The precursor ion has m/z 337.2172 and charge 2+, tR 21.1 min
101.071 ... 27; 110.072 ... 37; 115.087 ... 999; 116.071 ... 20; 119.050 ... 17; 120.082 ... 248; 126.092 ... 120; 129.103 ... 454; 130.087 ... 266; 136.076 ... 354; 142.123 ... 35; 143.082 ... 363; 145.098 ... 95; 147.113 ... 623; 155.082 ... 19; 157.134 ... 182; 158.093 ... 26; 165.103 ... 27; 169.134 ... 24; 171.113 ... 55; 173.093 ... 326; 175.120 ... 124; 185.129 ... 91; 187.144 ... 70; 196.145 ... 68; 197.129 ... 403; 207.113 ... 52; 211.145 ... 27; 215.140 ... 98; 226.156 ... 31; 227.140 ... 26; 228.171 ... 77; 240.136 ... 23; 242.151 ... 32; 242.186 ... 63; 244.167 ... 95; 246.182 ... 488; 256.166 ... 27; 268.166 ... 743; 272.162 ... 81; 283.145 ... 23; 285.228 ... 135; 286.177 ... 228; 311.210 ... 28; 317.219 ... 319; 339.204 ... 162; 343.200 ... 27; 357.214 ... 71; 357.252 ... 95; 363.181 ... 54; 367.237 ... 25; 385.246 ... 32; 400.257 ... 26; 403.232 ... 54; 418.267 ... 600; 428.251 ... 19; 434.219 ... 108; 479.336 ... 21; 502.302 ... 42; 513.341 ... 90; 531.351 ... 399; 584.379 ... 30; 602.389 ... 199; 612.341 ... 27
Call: AALTAVK (firm, 99%)
Elemental formula: C30H56N8O9 | Monoisotopic mass: 672.4170 Da | Precursor mass error: +4.2 ppm | Intensity explained: 78% | Backbone bonds with an ion: 6 of 6 | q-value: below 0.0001 | Measured neutral mass: 672.420 Da
Ions assigned: 115.09: a2, 129.10: y1-H2O, 130.09: y1-NH3, 143.08: b2, 145.10: internal-TA-CO, 147.11: y1, 155.08: internal-TA-H2O, 157.13: internal-AL-CO, 171.11: internal-AV, 173.09: internal-TA, 185.13: internal-AL, 187.14: internal-LT-CO, 197.13: internal-LT-H2O, 215.14: internal-LT, 228.17: a3, 246.18: y2, 256.17: b3, 268.17: internal-ALT-H2O, 272.16: internal-TAV, 286.18: internal-ALT, 317.22: y3, 339.20: b4-H2O, 357.21: b4, 385.25: internal-LTAV, 400.26: y4-H2O, 418.27: y4, 428.25: b5, 513.34: y5-H2O, 531.35: y5, 584.38: y6-H2O, 602.39: y6

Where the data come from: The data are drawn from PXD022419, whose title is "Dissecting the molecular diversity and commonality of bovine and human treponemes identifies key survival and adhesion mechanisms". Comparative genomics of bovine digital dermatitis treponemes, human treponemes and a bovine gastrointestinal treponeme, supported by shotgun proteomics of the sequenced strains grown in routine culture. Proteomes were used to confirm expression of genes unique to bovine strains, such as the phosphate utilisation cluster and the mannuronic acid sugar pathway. Experimental condition: material: cell pellet. Protease used: trypsin. These spectra were measured on Q Exactive.